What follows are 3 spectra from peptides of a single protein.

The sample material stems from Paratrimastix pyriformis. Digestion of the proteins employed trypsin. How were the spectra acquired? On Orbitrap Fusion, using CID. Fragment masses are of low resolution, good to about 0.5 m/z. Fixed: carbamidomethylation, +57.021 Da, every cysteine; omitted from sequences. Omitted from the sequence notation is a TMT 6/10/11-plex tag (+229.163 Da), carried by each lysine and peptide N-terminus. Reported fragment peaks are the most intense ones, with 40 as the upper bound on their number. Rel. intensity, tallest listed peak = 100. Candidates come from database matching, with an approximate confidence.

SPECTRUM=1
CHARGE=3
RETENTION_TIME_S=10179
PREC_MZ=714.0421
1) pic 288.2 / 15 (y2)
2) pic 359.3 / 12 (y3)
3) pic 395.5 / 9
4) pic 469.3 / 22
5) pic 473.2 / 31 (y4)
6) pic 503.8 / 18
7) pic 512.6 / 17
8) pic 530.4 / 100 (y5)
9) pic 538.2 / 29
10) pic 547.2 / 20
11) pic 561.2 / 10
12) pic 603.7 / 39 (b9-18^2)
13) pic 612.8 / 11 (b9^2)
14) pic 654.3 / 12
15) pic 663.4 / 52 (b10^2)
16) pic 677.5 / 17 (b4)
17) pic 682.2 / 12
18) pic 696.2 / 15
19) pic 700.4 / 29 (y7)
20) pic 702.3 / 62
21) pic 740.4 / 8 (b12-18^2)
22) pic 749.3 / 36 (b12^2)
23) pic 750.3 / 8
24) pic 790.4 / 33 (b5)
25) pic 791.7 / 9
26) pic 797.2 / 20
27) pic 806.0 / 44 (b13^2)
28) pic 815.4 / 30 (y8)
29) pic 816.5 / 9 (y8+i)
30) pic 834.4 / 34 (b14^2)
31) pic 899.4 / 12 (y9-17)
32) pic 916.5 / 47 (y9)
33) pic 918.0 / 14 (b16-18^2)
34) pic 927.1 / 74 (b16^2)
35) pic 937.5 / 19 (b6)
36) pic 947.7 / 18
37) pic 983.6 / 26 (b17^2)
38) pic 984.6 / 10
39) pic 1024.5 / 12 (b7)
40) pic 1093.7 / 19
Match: MAMNLFSSLTDGLGNALR (high)

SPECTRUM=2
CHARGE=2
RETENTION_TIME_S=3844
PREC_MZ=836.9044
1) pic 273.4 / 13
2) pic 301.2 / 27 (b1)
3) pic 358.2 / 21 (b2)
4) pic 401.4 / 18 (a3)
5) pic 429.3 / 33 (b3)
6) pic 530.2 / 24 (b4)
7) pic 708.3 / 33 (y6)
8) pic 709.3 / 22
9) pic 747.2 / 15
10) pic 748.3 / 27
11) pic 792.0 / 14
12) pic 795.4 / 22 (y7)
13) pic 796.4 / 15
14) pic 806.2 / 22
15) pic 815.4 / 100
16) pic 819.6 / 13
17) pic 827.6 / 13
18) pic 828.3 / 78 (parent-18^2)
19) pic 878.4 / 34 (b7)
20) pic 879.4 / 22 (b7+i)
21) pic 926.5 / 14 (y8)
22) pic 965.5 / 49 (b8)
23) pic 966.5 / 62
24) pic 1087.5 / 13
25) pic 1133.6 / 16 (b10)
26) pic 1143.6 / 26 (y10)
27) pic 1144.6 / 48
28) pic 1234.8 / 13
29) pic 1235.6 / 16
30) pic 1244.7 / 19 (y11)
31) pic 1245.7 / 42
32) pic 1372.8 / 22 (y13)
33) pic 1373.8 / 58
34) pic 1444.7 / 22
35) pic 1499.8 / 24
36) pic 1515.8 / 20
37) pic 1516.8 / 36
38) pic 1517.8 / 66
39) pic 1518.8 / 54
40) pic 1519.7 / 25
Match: AGATGCMSPATYTR (high)

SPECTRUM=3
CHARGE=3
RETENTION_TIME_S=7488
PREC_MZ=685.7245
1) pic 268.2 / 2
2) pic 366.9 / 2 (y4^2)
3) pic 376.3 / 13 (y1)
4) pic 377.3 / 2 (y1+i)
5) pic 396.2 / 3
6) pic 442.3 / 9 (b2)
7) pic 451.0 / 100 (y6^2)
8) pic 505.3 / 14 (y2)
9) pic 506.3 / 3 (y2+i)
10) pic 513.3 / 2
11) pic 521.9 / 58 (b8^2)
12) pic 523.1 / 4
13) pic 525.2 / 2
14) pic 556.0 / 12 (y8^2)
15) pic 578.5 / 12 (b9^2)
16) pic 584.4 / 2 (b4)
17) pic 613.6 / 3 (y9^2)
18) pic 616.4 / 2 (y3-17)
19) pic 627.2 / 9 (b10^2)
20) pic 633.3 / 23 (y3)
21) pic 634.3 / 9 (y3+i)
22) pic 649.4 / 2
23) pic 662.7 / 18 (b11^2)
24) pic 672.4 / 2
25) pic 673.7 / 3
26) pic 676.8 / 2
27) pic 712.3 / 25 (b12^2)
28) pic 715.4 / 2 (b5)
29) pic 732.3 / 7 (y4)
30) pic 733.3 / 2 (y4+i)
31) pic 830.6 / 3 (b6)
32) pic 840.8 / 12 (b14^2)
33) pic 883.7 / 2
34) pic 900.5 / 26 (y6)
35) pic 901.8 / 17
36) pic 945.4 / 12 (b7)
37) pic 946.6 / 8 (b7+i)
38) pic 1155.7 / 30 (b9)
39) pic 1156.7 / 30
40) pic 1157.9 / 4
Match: LVAAMDDPLPAVQEK (high)

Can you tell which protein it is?
Importin beta-2 subunit family protein (PAPYR_370, A0ABQ8UVJ9).

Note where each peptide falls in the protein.
MAMNLFSSLTDGLGNALR (155-172), LVAAMDDPLPAVQEK (460-474), AGATGCMSPATYTR (1156-1169).

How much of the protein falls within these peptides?
The covered part amounts to 47 of 1204 residues (4%).